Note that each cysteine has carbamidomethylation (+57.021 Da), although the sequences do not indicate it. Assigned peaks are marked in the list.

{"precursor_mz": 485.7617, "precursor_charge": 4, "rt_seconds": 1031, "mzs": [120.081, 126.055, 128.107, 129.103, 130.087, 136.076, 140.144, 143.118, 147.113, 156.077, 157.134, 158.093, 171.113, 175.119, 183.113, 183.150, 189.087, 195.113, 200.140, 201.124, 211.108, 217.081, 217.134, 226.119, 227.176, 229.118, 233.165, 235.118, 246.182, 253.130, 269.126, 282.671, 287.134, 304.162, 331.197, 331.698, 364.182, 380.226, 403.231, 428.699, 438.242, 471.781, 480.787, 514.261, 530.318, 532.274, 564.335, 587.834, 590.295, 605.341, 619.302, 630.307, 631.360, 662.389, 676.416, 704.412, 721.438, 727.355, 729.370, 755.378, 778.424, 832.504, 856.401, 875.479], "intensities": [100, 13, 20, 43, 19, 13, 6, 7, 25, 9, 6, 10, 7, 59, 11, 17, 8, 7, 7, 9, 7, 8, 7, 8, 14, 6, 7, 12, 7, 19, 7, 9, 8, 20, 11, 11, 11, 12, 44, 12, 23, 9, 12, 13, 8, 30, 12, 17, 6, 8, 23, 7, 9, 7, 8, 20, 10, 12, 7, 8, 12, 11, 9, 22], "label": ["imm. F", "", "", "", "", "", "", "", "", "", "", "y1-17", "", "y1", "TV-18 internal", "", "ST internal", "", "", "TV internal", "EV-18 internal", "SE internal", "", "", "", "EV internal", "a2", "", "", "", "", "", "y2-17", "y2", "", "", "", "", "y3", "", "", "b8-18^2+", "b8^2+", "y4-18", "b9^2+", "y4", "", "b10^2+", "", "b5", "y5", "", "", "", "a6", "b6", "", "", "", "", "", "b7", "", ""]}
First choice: LFRSTVKQVDFSEVER
Confidence: high
Mods: none | Elemental formula: C86H138N24O27 | Monoisotopic mass: 1939.0163 Da | Precursor mass error: +0.7 ppm | Intensity explained: 48% | Backbone bonds with an ion: 11 of 15 | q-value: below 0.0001 | Species: Homo sapiens

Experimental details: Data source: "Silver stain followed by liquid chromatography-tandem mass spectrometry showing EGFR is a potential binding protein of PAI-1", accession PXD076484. The biological source of the sample is Homo sapiens. The sample: strain: Panc-1; material: pancreatic ductal adenocarcinoma cells; treatment: pull-down with bait Flag-PAI-1; extract: anti-Flag immunoprecipitate. Proteins were cut into peptides with trypsin. For these measurements the instrument was Q Exactive Plus and fragmentation was done by HCD.